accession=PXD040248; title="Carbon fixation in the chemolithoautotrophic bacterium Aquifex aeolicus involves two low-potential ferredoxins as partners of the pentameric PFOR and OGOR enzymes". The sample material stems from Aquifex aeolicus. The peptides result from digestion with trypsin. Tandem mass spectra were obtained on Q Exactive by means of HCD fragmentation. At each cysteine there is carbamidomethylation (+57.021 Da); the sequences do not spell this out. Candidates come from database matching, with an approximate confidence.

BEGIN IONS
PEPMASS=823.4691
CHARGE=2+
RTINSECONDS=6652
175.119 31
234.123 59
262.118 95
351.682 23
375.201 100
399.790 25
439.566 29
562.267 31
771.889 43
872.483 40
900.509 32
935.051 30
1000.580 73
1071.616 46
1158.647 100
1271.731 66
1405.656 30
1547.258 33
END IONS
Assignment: NFLLSAKEENLIVR
Conf.: 0.99
Also possible: none
Mods: none
Calculated monoisotopic mass: 1644.9199 Da
Precursor error: +2.3 ppm
Share of listed intensity explained: 69%
Backbone bonds with an ion: 7 of 13
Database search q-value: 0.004
Species: Aquifex aeolicus
Specificity: one end was not made by the enzyme
Fragment annotation: y1+ +R = 175.119; y7+ = 872.483; y8+ +K = 1000.580; y9+ +A = 1071.616; y10+ +S = 1158.647; y11+ +L = 1271.731; b2+ +NF = 262.118; b3+ +L = 375.201; a2+ = 234.123